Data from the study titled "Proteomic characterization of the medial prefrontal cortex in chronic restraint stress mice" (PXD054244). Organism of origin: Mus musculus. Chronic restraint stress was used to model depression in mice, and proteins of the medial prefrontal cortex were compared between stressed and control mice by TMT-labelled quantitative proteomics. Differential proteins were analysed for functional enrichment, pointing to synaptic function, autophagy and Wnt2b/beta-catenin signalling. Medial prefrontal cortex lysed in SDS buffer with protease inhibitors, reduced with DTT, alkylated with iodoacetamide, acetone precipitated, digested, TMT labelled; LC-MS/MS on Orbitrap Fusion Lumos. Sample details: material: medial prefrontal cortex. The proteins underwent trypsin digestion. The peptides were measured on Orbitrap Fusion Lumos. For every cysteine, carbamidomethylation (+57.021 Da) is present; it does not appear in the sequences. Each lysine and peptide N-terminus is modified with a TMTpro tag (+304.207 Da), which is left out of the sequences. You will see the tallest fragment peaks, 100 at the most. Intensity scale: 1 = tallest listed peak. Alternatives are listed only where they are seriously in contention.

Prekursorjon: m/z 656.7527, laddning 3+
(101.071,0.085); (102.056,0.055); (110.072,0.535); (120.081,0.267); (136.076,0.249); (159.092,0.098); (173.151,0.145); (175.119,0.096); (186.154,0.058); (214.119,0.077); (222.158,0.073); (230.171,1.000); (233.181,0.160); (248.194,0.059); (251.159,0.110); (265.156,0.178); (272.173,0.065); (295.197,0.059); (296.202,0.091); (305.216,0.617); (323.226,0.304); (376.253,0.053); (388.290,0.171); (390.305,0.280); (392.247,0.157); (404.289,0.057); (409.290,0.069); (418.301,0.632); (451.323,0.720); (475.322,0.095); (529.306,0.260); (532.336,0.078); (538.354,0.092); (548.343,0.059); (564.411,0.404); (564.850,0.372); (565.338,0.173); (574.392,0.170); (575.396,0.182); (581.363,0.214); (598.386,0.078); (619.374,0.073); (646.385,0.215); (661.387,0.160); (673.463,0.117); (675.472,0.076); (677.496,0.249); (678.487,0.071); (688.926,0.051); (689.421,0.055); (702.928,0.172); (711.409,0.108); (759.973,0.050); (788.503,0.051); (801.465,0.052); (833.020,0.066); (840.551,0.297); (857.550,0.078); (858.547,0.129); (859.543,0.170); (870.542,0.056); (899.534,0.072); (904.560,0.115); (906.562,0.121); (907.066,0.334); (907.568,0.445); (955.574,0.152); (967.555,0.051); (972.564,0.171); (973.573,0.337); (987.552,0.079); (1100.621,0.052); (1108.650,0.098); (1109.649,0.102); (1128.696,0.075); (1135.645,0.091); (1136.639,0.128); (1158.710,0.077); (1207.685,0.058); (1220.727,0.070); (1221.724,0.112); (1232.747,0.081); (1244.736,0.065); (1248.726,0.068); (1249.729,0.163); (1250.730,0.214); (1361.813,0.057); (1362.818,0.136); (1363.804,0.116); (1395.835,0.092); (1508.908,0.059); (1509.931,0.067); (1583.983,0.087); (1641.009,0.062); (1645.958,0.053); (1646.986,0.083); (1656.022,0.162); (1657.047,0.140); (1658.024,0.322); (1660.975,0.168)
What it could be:
* LYKDYLLK - very strong, 99%
Error: +4.3 ppm
Bond coverage: 7 of 7
Protein match: Metabotropic glutamate receptor 3 (Grm3, Q9QYS2)
Position in protein: 430-437
Protein's organism: Mus musculus
Marked peaks:
Y immonium	136.076
cleaved tag	305.216
a1	390.305
b1	418.301
y1	451.323
y2	564.411
b4(2+)	564.850
b2	581.363
b5(2+)	646.385
y3	677.496
b6(2+)	702.928
int(YKD)	711.409
y4	840.551
y5	955.574
b4	1128.696